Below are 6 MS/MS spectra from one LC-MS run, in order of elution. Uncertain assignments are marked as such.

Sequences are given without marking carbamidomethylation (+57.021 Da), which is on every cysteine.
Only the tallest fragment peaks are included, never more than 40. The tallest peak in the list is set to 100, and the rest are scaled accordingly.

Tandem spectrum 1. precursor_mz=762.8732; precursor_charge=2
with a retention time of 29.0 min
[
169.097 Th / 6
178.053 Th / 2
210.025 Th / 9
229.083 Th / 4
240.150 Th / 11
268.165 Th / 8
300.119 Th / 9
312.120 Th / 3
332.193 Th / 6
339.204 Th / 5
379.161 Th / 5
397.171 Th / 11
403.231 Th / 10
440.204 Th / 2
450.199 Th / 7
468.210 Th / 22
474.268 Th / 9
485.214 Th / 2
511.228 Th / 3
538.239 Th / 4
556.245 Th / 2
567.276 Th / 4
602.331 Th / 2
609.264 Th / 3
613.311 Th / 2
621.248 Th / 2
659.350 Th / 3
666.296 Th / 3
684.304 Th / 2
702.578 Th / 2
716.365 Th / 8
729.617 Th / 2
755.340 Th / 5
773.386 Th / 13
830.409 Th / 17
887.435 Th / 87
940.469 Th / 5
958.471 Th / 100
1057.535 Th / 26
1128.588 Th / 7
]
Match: [Acetyl]-ADAPAVAGGGGGGAAAGAGK [leaning]
Neutral mass: 1523.732 Da
Matched peaks:
[
169.097 Th / 6 = AP internal
178.053 Th / 2 = n/a
210.025 Th / 9 = n/a
229.083 Th / 4 = b2+
240.150 Th / 11 = n/a
268.165 Th / 8 = PAV internal
300.119 Th / 9 = b3+
312.120 Th / 3 = n/a
332.193 Th / 6 = y4+
339.204 Th / 5 = APAV internal
379.161 Th / 5 = b4-H2O+
397.171 Th / 11 = b4+
403.231 Th / 10 = y5+
440.204 Th / 2 = n/a
450.199 Th / 7 = b5-H2O+
468.210 Th / 22 = b5+
474.268 Th / 9 = y6+
485.214 Th / 2 = n/a
511.228 Th / 3 = n/a
538.239 Th / 4 = n/a
556.245 Th / 2 = n/a
567.276 Th / 4 = b6+
602.331 Th / 2 = y8+
609.264 Th / 3 = n/a
613.311 Th / 2 = y17++
621.248 Th / 2 = n/a
659.350 Th / 3 = y9+
666.296 Th / 3 = n/a
684.304 Th / 2 = n/a
702.578 Th / 2 = n/a
716.365 Th / 8 = y10+
729.617 Th / 2 = n/a
755.340 Th / 5 = n/a
773.386 Th / 13 = y11+
830.409 Th / 17 = y12+
887.435 Th / 87 = y13+
940.469 Th / 5 = n/a
958.471 Th / 100 = y14+
1057.535 Th / 26 = y15+
1128.588 Th / 7 = y16+
]

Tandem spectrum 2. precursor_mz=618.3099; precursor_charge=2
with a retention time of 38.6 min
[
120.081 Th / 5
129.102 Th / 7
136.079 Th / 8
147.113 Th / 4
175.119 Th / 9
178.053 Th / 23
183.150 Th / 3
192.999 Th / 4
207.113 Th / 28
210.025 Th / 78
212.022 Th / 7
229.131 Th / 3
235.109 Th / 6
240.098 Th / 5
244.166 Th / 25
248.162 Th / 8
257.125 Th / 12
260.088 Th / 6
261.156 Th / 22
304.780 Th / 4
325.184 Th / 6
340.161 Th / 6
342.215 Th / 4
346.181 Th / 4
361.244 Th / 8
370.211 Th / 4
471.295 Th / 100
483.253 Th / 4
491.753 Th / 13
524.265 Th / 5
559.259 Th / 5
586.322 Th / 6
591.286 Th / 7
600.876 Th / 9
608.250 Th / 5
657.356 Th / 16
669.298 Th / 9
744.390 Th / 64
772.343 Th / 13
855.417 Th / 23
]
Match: SFQQSADPIGGK picked at isotope +1 [confident]
Cleavages seen: 7 of 11
Neutral mass: 1234.605 Da (M+1 peak)
Residues the ladder does not order: S1-F2, P8-I9
Matched peaks:
[
120.081 Th / 5 = F immonium
129.102 Th / 7 = y1-H2O+
136.079 Th / 8 = n/a
147.113 Th / 4 = y1+
175.119 Th / 9 = n/a
178.053 Th / 23 = n/a
183.150 Th / 3 = n/a
192.999 Th / 4 = n/a
207.113 Th / 28 = a2+
210.025 Th / 78 = n/a
212.022 Th / 7 = n/a
229.131 Th / 3 = QQ-CO internal
235.109 Th / 6 = b2+
240.098 Th / 5 = n/a
244.166 Th / 25 = n/a
248.162 Th / 8 = n/a
257.125 Th / 12 = QQ internal
260.088 Th / 6 = n/a
261.156 Th / 22 = y3+
304.780 Th / 4 = n/a
325.184 Th / 6 = n/a
340.161 Th / 6 = n/a
342.215 Th / 4 = n/a
346.181 Th / 4 = n/a
361.244 Th / 8 = n/a
370.211 Th / 4 = n/a
471.295 Th / 100 = y5+
483.253 Th / 4 = n/a
491.753 Th / 13 = y10-H2O++
524.265 Th / 5 = n/a
559.259 Th / 5 = n/a
586.322 Th / 6 = y6+
591.286 Th / 7 = n/a
600.876 Th / 9 = n/a
608.250 Th / 5 = n/a
657.356 Th / 16 = y7+
669.298 Th / 9 = n/a
744.390 Th / 64 = y8+
772.343 Th / 13 = n/a
855.417 Th / 23 = y9-NH3+
]

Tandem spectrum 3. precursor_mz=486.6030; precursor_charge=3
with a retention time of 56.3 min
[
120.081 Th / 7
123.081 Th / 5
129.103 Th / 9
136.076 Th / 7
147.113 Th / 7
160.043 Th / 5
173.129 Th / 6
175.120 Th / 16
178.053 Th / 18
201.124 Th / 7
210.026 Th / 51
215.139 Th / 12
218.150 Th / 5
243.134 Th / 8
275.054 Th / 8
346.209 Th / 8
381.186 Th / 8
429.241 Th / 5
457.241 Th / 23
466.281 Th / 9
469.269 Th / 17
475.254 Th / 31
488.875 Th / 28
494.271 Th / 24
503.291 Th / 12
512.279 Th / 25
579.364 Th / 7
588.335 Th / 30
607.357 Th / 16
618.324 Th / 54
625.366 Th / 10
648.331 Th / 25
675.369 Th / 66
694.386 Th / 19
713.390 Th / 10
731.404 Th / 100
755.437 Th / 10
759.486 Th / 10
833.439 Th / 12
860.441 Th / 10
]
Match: [Acetyl]-ARELLSASLEQAK [fairly confident]
Cleavages seen: 8 of 12
Neutral mass: 1456.787 Da
Residues the ladder does not order: A1-L4, S6-A7
Matched peaks:
[
120.081 Th / 7 = n/a
123.081 Th / 5 = n/a
129.103 Th / 9 = y1-H2O+
136.076 Th / 7 = n/a
147.113 Th / 7 = y1+
160.043 Th / 5 = n/a
173.129 Th / 6 = n/a
175.120 Th / 16 = n/a
178.053 Th / 18 = n/a
201.124 Th / 7 = y2-NH3+
210.026 Th / 51 = n/a
215.139 Th / 12 = n/a
218.150 Th / 5 = y2+
243.134 Th / 8 = n/a
275.054 Th / 8 = n/a
346.209 Th / 8 = y3+
381.186 Th / 8 = b3-H2O+
429.241 Th / 5 = n/a
457.241 Th / 23 = y4-H2O+
466.281 Th / 9 = n/a
469.269 Th / 17 = n/a
475.254 Th / 31 = y4+
488.875 Th / 28 = n/a
494.271 Th / 24 = b4-H2O+
503.291 Th / 12 = n/a
512.279 Th / 25 = b4+
579.364 Th / 7 = n/a
588.335 Th / 30 = y5+
607.357 Th / 16 = b5-H2O+
618.324 Th / 54 = n/a
625.366 Th / 10 = b5+
648.331 Th / 25 = n/a
675.369 Th / 66 = y6+
694.386 Th / 19 = b6-H2O+
713.390 Th / 10 = n/a
731.404 Th / 100 = n/a
755.437 Th / 10 = n/a
759.486 Th / 10 = n/a
833.439 Th / 12 = y8+
860.441 Th / 10 = n/a
]

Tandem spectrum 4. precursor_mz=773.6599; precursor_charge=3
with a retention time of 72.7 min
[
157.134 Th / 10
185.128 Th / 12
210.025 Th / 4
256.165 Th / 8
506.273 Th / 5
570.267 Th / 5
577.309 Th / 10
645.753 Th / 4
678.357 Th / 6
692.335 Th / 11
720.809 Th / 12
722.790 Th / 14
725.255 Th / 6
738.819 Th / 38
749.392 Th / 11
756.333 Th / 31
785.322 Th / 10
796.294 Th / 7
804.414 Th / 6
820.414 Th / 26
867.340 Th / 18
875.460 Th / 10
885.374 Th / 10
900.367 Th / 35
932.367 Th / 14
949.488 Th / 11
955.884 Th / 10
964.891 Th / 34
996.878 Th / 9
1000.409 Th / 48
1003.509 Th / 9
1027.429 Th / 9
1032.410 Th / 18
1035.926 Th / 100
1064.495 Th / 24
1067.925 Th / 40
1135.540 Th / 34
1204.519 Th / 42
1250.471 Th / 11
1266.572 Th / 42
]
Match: ALAAETEVEDGPNDEGEM[Oxidation]FTR + a sodium ion in place of a proton (+21.982 Da) (site open) [tentative]
Neutral mass: 2317.958 Da
Matched peaks:
[
157.134 Th / 10 = a2+
185.128 Th / 12 = b2+
210.025 Th / 4 = n/a
256.165 Th / 8 = b3+
506.273 Th / 5 = y4-CH4SO+
570.267 Th / 5 = y4+
577.309 Th / 10 = n/a
645.753 Th / 4 = n/a
678.357 Th / 6 = n/a
692.335 Th / 11 = y6-CH4SO+
720.809 Th / 12 = n/a
722.790 Th / 14 = n/a
725.255 Th / 6 = n/a
738.819 Th / 38 = n/a
749.392 Th / 11 = n/a
756.333 Th / 31 = y6+
785.322 Th / 10 = n/a
796.294 Th / 7 = n/a
804.414 Th / 6 = n/a
820.414 Th / 26 = n/a
867.340 Th / 18 = n/a
875.460 Th / 10 = n/a
885.374 Th / 10 = y7+
900.367 Th / 35 = y16-CH4SO++
932.367 Th / 14 = y16++
949.488 Th / 11 = n/a
955.884 Th / 10 = n/a
964.891 Th / 34 = y17-CH4SO++
996.878 Th / 9 = y17++
1000.409 Th / 48 = y8+
1003.509 Th / 9 = n/a
1027.429 Th / 9 = n/a
1032.410 Th / 18 = y18++
1035.926 Th / 100 = y19-CH4SO++
1064.495 Th / 24 = n/a
1067.925 Th / 40 = y19++
1135.540 Th / 34 = n/a
1204.519 Th / 42 = y11-CH4SO+
1250.471 Th / 11 = n/a
1266.572 Th / 42 = n/a
]

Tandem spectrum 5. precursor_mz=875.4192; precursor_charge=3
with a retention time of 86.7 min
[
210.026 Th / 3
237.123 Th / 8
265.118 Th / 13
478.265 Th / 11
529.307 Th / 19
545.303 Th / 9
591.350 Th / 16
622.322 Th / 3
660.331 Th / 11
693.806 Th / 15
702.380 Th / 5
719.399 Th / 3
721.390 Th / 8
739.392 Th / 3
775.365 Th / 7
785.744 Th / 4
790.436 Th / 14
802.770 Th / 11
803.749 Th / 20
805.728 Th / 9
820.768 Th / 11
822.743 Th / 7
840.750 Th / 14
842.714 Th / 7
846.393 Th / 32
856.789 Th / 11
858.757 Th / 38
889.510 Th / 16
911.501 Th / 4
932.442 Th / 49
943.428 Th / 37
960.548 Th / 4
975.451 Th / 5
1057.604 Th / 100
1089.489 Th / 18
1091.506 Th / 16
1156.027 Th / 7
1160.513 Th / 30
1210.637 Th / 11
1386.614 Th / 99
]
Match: none found
Neutral mass: 2623.236 Da

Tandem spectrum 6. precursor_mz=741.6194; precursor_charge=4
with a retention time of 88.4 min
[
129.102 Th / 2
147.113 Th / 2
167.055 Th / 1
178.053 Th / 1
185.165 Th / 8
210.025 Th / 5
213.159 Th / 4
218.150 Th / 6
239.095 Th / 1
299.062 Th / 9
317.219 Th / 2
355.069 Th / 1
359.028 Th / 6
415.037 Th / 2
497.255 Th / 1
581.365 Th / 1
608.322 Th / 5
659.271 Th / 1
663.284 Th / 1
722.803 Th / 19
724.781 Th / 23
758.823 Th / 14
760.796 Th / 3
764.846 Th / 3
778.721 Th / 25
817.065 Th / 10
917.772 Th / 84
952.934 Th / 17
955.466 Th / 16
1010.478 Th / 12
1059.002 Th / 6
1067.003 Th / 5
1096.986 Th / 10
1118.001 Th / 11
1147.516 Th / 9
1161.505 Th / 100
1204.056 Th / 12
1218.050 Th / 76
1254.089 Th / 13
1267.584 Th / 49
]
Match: VLSSQN[Deamidated]GREYLLEEEQRGGEEEIVAK [fairly confident]
Cleavages seen: 9 of 25
Neutral mass: 2962.448 Da
Residues the ladder does not order: S3-Q5, G7-E15, Q16-E22
Matched peaks:
[
129.102 Th / 2 = y1-H2O+
147.113 Th / 2 = y1+
167.055 Th / 1 = n/a
178.053 Th / 1 = n/a
185.165 Th / 8 = a2+
210.025 Th / 5 = n/a
213.159 Th / 4 = b2+
218.150 Th / 6 = y2+
239.095 Th / 1 = n/a
299.062 Th / 9 = n/a
317.219 Th / 2 = y3+
355.069 Th / 1 = n/a
359.028 Th / 6 = n/a
415.037 Th / 2 = n/a
497.255 Th / 1 = n/a
581.365 Th / 1 = n/a
608.322 Th / 5 = y11++
659.271 Th / 1 = n/a
663.284 Th / 1 = n/a
722.803 Th / 19 = n/a
724.781 Th / 23 = n/a
758.823 Th / 14 = n/a
760.796 Th / 3 = n/a
764.846 Th / 3 = n/a
778.721 Th / 25 = y20+++
817.065 Th / 10 = y21+++
917.772 Th / 84 = y24+++
952.934 Th / 17 = n/a
955.466 Th / 16 = y25+++
1010.478 Th / 12 = n/a
1059.002 Th / 6 = n/a
1067.003 Th / 5 = n/a
1096.986 Th / 10 = n/a
1118.001 Th / 11 = n/a
1147.516 Th / 9 = n/a
1161.505 Th / 100 = n/a
1204.056 Th / 12 = n/a
1218.050 Th / 76 = n/a
1254.089 Th / 13 = n/a
1267.584 Th / 49 = b22++
]

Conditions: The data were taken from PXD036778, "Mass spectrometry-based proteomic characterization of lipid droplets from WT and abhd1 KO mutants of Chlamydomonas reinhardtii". Taxonomy: Chlamydomonas reinhardtii. Lipid droplets were isolated from nitrogen-starved Chlamydomonas reinhardtii wild type and two abhd1 insertional knockout mutants. Label-free proteomics compares the LD protein composition between the mutants and wild type, with three replicates each. Lipid droplets isolated by sucrose gradient flotation from French-press lysed N-starved cells, detergent and salt washed, trypsin digested, nanoLC-MS/MS on Q Exactive HF, label-free. Sample conditions: material: isolated lipid droplets; treatment: nitrogen starvation; genotype: abhd1-1 knockout. Proteolysis: trypsin. Data were collected on Q Exactive HF.